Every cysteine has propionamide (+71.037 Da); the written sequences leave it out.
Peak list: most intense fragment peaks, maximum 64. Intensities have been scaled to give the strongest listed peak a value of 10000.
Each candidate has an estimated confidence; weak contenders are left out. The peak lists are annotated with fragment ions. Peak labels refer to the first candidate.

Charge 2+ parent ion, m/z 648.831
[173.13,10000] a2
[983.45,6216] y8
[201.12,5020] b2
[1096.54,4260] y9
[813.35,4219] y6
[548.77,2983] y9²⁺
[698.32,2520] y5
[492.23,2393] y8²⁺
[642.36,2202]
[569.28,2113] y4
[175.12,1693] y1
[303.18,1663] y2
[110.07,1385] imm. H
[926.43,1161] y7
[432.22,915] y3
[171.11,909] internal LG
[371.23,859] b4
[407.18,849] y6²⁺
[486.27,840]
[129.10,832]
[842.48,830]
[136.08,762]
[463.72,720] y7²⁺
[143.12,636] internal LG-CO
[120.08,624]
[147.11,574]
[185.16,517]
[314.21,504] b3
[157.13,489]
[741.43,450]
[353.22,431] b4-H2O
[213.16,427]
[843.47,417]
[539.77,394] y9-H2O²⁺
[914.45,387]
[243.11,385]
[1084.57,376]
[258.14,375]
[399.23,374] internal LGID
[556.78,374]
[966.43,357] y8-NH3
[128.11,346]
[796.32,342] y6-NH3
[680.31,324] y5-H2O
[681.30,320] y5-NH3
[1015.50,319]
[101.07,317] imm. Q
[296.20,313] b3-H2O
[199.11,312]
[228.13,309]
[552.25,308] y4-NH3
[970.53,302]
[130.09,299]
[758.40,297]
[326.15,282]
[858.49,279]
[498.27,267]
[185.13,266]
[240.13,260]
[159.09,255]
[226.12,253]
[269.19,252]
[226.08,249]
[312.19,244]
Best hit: SILGIDEHEQR
P(correct): 0.99
PTMs: none | Elemental formula: C54H89N17O20 | Theoretical neutral mass: 1295.6470 Da | Explained intensity: 78% | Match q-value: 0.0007 | Cleavage: one end was not made by the enzyme | Residues the ladder does not order: S1-I2

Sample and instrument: The sample was digested using trypsin. Instrument for these spectra: Q Exactive.